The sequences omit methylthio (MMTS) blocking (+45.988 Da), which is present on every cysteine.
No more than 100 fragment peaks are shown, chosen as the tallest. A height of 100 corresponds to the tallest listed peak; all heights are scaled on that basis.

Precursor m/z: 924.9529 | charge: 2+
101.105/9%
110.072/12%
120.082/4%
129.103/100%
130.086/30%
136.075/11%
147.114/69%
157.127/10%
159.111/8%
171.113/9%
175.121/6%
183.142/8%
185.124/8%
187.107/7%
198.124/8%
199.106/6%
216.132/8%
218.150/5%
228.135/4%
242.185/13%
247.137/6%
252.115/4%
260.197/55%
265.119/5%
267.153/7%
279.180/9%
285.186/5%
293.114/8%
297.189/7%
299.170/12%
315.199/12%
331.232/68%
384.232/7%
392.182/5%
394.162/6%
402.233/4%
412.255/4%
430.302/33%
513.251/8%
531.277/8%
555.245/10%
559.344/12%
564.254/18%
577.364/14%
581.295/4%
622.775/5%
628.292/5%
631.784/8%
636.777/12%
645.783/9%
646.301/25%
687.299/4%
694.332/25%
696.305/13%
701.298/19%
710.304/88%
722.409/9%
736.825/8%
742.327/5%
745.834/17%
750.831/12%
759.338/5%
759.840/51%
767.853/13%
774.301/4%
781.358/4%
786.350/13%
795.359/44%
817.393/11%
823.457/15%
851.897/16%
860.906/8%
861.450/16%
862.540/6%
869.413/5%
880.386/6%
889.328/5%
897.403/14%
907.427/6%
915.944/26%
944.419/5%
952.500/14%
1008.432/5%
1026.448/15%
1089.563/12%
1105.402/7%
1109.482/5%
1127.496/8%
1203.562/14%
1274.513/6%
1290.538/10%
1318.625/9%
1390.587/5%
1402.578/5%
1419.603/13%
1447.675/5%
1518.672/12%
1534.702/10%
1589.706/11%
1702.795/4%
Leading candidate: KSVSEDNHETYEVALK (near certain)
Formula: C79H125N21O30; Precursor mass error: +0.6 ppm; Share of listed intensity explained: 77%; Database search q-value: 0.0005; Order not shown by the fragments: none
Marked peaks:
mz,ion
110.072,Imm-H
129.103,y1-H2O+
130.086,y1-NH3+
136.075,Imm-Y
147.114,y1+
171.113,int VA
187.107,int SV
198.124,b2-H2O+
199.106,b2-NH3+
216.132,b2+
242.185,y2-H2O+
260.197,y2+
265.119,int TY
293.114,int YE
297.189,b3-H2O+
315.199,b3+
331.232,y3+
392.182,int YEV
394.162,int ETY
402.233,b4+
430.302,y4+
531.277,b5+
555.245,b10-H2O++
559.344,y5+
564.254,b10++
628.292,b6-H2O+
636.777,b11-H2O++
645.783,b11++
646.301,b6+
701.298,b12-H2O++
710.304,b12++
722.409,y6+
742.327,b7-H2O+
750.831,b13-H2O++
759.338,y13-NH3++
759.840,b13++
767.853,y13++
786.350,b14-H2O++
795.359,b14++
817.393,y14++
823.457,y7+
851.897,b15++
860.906,y15++
869.413,a8+
880.386,b8-NH3+
897.403,b8+
915.944,precursor-H2O++
952.500,y8+
1008.432,b9-H2O+
1026.448,b9+
1089.563,y9+
1109.482,b10-H2O+
1127.496,b10+
1318.625,y11+
1402.578,b12-NH3+
1419.603,b12+
1447.675,y12+
1518.672,b13+
1534.702,y13+
1589.706,b14+
1702.795,b15+

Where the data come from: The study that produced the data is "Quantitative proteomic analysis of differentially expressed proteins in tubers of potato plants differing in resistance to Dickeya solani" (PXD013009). Biological source: Solanum tuberosum. Experimental condition: material: tuber tissue. The proteins were cleaved with trypsin. Instrument = Q Exactive.